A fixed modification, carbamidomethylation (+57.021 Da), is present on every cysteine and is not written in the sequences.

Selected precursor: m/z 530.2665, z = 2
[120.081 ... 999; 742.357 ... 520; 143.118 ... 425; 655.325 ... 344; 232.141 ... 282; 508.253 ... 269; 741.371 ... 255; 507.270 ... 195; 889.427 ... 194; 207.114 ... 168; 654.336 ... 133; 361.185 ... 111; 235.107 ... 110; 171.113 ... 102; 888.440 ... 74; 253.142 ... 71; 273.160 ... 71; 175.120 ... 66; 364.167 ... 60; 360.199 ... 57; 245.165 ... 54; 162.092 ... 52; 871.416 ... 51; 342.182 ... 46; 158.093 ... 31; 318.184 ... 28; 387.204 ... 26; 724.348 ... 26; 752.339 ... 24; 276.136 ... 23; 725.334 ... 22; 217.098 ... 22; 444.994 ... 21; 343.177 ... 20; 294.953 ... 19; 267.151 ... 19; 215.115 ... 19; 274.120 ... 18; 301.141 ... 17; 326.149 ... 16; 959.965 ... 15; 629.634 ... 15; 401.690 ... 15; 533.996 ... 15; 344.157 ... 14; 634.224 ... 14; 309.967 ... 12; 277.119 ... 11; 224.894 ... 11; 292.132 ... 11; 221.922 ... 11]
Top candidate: GLFSFFQ(+0.98)GR
Confidence in the match: 99%
PTMs: deamidation on Q7; Calculated mass: 1058.5185 Da; Precursor error: -0.1 ppm; From protein: MAU2 chromatid cohesion factor homolog (MAU2, Q9Y6X3); Location: 466-474; Species: Homo sapiens; Order not fixed by the main ion series: G1-L2
Peak assignments: {"Imm-F": 120.081, "y6": 742.357, "a2": 143.118, "y5": 655.325, "y2": 232.141, "y4": 508.253, "y7": 889.427, "FS-CO internal": 207.114, "y3": 361.185, "FS internal": 235.107, "b2": 171.113, "y1": 175.120, "y7-H2O": 871.416, "y1-NH3": 158.093, "b3": 318.184, "b4-H2O": 387.204, "y6-H2O": 724.348, "y6-NH3": 725.334, "FS-H2O internal": 217.098, "y3-H2O": 343.177, "y2-NH3": 215.115, "y3-NH3": 344.157, "FQ(+0.98) internal": 277.119}

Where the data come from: Source organism: Homo sapiens. For digestion, trypsin was used. Fragmented using HCD.